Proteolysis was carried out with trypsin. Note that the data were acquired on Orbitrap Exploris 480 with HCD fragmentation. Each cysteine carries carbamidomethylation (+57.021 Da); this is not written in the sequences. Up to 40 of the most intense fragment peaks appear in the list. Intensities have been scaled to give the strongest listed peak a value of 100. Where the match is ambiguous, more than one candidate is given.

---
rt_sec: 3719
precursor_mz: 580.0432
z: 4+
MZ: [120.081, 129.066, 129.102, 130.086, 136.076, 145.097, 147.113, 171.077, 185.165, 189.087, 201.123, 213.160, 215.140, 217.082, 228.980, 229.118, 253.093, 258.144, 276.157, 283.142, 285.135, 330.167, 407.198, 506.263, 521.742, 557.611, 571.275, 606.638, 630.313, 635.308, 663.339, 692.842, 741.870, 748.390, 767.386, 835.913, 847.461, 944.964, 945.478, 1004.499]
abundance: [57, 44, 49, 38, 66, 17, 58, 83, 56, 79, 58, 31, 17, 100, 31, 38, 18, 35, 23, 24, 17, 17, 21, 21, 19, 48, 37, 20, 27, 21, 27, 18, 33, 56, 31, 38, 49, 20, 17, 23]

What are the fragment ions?
147.113 y1+ +K
276.157 y2+ +E
407.198 y3+ +M
506.263 y4+ +V
635.308 y5+ +E
748.390 y6+ +I
847.461 y7+ +V
767.386 y13++
835.913 y14++ +H
557.611 y14+++
606.638 y15+++ +F
944.964 y16++ +A
630.313 y16+++
663.339 y17+++ +V
217.082 b2+ +TD
330.167 b3+ +I
129.102 y1-H2O+
130.086 y1-NH3+
258.144 y2-H2O+
189.087 a2+
185.165 int IV-CO
201.123 int DI-CO
213.160 int IV
215.140 int LT
229.118 int DI
253.093 int HD
285.135 int FH
120.081 F immonium
136.076 Y immonium

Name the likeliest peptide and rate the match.
TDIVAFHDLTGYHVIEVMEK
Confidence: firm